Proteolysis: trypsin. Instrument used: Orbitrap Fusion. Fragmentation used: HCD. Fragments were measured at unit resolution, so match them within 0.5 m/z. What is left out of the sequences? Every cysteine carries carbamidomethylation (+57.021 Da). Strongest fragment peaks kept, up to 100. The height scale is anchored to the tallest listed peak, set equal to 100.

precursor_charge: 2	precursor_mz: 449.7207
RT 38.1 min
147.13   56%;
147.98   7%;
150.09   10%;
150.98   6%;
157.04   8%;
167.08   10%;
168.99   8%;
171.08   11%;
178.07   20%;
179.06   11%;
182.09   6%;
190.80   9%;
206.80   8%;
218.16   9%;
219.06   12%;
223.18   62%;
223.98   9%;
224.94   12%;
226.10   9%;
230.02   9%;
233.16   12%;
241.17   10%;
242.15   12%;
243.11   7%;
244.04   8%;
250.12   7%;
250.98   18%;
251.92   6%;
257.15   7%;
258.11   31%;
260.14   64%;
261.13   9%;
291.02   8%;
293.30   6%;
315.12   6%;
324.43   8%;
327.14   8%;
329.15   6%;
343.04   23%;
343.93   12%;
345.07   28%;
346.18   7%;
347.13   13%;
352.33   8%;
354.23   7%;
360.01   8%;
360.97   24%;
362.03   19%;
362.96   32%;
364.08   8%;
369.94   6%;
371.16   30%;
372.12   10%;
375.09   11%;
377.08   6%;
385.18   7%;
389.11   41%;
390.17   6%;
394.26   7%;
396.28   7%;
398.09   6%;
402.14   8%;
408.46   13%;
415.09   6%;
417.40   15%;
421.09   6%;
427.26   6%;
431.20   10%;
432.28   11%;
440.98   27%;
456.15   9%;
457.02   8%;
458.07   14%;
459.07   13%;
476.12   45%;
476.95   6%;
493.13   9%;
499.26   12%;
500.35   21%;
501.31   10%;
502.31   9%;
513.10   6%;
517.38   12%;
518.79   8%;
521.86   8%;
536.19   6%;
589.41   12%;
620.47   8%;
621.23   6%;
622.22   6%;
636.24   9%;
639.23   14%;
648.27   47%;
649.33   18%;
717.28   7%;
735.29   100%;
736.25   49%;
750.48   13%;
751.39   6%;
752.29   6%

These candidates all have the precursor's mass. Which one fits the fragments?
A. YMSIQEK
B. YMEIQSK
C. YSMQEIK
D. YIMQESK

C, i.e. YSMQEIK. Series b and y, matched ions: 4 for A, 4 for B, 10 for C and 7 for D.

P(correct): 0.99
Ion assignments:
735.29	y6
260.14	y2
223.18	a2
147.13	y1
736.25	y6 M+1
648.27	y5
389.11	y3
371.16	y3-H2O
250.98	b2
649.33	y5 M+1
639.23	b5
517.38	y4
499.26	y4-H2O
242.15	y2-H2O
493.13	b4-NH3
717.28	y6-H2O
752.29	b6
390.17	y3 M+1
622.22	b5-NH3